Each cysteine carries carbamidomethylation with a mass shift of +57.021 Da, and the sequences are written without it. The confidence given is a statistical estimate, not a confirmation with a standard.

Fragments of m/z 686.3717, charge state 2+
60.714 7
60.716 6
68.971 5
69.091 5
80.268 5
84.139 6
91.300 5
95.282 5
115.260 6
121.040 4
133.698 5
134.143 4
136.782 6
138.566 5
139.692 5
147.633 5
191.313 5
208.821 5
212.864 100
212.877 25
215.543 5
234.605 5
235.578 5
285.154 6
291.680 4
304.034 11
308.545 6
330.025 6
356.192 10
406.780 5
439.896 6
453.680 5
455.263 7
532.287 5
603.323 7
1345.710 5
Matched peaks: {"y5": 532.287, "y6 +A": 603.323, "b3 +VGQ": 285.154, "b4 +A": 356.192, "b5 +V": 455.263}
Plausible peptides:
  VGQAVNTVAQAGTR [90%]
Modifications: none | Formula: C56H98N20O20 | Monoisotopic mass: 1370.7266 Da | Share of listed intensity explained: 11% | Backbone bonds with an ion: 5 of 13 | Protein's organism: Cryptococcus neoformans | Observed mass: 1370.729 Da

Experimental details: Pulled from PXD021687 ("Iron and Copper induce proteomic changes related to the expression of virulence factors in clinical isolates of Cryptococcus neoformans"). Species sampled: Cryptococcus neoformans VNI. Recorded for this sample: strain: clinical isolate 2807 (VNI); material: cytoplasmic protein extract of yeast cells; medium: minimal medium. The digesting enzyme was trypsin. Data acquired on Q Exactive HF.